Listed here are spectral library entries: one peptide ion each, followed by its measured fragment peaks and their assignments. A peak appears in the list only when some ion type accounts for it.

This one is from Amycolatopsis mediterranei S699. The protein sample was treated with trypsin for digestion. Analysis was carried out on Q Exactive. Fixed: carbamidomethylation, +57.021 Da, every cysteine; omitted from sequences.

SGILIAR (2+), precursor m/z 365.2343
60.045 6 a1
86.097 100 immonium L/I
117.066 3 a2
145.060 3 b2
175.119 14 y1
199.180 10 int IL-CO
227.174 3 int IL
229.128 3 y2-NH3
246.155 6 y2
258.144 7 b3
359.239 20 y3
472.323 45 y4
585.406 5 y5
642.423 3 y6
Estimated probability: 0.99